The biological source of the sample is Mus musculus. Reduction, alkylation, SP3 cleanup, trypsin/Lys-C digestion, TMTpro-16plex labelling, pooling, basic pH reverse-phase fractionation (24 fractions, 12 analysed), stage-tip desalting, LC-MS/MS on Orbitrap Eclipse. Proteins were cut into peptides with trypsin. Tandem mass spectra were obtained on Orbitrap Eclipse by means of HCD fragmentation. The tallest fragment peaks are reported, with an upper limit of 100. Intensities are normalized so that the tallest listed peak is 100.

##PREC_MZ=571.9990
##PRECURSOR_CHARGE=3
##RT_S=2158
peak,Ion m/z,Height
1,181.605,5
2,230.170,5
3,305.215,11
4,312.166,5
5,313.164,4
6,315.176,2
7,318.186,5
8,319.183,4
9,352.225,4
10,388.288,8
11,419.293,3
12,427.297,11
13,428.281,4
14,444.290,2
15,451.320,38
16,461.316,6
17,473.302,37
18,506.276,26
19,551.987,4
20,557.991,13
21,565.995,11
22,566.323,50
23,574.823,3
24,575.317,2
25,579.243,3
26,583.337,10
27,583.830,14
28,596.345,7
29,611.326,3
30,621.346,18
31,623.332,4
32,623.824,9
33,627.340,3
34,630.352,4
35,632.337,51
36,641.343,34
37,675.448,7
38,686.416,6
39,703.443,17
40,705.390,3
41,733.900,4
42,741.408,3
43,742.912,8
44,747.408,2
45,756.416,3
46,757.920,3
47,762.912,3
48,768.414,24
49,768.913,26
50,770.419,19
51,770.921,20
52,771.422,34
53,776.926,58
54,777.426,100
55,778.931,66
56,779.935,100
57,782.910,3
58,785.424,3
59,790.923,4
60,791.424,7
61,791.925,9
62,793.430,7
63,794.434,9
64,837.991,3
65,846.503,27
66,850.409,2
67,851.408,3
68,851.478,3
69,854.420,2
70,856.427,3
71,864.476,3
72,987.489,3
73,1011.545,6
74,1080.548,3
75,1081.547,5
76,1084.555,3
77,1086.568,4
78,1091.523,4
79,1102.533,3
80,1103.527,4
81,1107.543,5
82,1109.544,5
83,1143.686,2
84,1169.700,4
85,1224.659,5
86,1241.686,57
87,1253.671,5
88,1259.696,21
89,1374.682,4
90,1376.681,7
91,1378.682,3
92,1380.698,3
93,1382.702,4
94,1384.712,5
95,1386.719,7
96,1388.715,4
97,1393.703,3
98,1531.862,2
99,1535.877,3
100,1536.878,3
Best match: [+304.2071]-RIEAM[+15.9949]DLNK[+304.2071]
Estimated confidence: 70%
Observed mass: 1712.975 Da
Matched peaks: 451.320 is y1, 1011.545 is y6, 506.276 is y6²⁺, 1253.671 is y8, 627.340 is y8²⁺, 461.316 is b1, 703.443 is b3, 352.225 is b3²⁺, 575.317 is b7²⁺, 632.337 is b8²⁺, 686.416 is b3-NH3, 623.332 is b8-H2O²⁺, 623.824 is b8-NH3²⁺, 675.448 is a3, 565.995 is precursor-H2O³⁺, 566.323 is precursor-NH3³⁺, 305.215 is whole tag